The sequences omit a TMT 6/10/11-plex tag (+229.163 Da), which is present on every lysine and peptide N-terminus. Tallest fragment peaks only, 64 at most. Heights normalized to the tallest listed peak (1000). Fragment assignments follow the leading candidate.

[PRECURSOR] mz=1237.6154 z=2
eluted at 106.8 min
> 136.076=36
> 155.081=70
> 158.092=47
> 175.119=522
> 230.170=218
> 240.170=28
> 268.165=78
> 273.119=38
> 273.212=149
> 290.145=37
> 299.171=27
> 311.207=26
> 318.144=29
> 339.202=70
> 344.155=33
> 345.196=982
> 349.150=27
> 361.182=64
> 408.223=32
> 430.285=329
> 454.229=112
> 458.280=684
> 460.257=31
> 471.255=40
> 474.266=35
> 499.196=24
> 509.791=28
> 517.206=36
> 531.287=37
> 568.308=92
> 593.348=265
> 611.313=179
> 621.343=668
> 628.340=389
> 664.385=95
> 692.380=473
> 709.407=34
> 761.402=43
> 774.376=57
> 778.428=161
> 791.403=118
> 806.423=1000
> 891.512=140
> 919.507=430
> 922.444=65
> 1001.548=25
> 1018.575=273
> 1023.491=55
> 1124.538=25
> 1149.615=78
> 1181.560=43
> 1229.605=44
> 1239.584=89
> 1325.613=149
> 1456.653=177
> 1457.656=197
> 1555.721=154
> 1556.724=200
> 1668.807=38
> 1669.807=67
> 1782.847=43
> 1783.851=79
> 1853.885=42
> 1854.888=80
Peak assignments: imm(Y) at 136.076 | PG internal at 155.081 | y1-NH3 at 158.092 | y1 at 175.119 | intact tag at 230.170 | PGI internal at 268.165 | y2-NH3 at 273.119 | y2 at 290.145 | ANI internal at 299.171 | YPG internal at 318.144 | PGIA internal at 339.202 | y3-NH3 at 344.155 | b1 at 345.196 | YAN internal at 349.150 | y3 at 361.182 | a2 at 430.285 | PGIAD internal at 454.229 | b2 at 458.280 | y4 at 474.266 | y5 at 531.287 | a3 at 593.348 | y6-NH3 at 611.313 | b3 at 621.343 | y6 at 628.340 | a4 at 664.385 | b4 at 692.380 | y7-NH3 at 774.376 | a5 at 778.428 | y7 at 791.403 | b5 at 806.423 | a6 at 891.512 | b6 at 919.507 | y8 at 922.444 | b7-NH3 at 1001.548 | b7 at 1018.575 | y9 at 1023.491 | y10 at 1124.538 | b8 at 1149.615 | y11 at 1181.560 | y13 at 1325.613 | y14 at 1456.653 | y14+i at 1457.656 | y15 at 1555.721 | y15+i at 1556.724 | y16 at 1668.807 | y16+i at 1669.807 | y17 at 1782.847 | y17+i at 1783.851 | y18 at 1853.885 | y18+i at 1854.888
Top candidate: DLYANIVMSGGTTMYPGIADR (very strong)
Modifications: only the fixed ones; Molecular formula: C105[13C]4H173N26[15N]O34S2; Theoretical neutral mass: 2473.2184 Da; Precursor mass error: -0.9 ppm; Explained intensity: 93%; Cleavages seen: 19 of 20; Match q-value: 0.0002; Observed mass: 2473.216 Da; Order taken from the database: S9-G10

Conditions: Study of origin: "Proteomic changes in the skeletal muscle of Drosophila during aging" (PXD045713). The sample was obtained from Drosophila melanogaster. Sample details: run type: fraction series; strain: w1118; material: thorax (skeletal muscle), male; mixed conditions: age 1 week and 8 weeks; fraction: 1. Digest: trypsin. Precursors were fragmented using HCD; instrument: Orbitrap Fusion.